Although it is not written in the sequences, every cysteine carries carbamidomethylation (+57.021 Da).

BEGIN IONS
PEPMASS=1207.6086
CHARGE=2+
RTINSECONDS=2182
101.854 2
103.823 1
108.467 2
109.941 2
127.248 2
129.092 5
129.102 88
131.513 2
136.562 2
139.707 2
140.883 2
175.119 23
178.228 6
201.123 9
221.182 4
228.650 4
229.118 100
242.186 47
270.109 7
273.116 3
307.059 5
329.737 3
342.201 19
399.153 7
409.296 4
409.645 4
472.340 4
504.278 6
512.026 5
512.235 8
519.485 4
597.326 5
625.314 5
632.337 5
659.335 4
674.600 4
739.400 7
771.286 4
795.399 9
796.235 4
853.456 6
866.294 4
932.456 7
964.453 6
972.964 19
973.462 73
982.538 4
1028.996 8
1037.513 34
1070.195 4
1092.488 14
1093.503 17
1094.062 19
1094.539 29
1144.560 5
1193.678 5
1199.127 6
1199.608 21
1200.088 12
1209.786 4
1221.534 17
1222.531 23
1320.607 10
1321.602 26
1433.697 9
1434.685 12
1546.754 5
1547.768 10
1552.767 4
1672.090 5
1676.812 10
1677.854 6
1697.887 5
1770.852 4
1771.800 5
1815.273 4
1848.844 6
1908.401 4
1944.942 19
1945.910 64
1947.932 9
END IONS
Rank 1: VEIKPGDELLVECHYQTLDR (prob. 99%)
Mods: only the fixed ones; Molecular formula: C105H168N28O35S; Calculated mass: 2413.1948 Da; Cleavages seen: 14 of 19; Precursor neutral mass: 2413.203 Da
Fragment ions:
y1: 175.119
a2: 201.123
b2: 229.118
PGD internal: 270.109
y2-NH3: 273.116
b3: 342.201
PGDE internal: 399.153
y4: 504.278
PGDEL internal: 512.235
y5: 632.337
b7: 739.400
y6: 795.399
y7: 932.456
y16-NH3^2: 964.453
y16^2: 972.964
y8: 1092.488
b11: 1193.678
y9: 1221.534
y9 isotope: 1222.531
y10: 1320.607
y11: 1433.697
y12: 1546.754

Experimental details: Conditions of this sample: run type: standard. Peptides were fragmented with HCD. These are synthetic peptides, not a digest.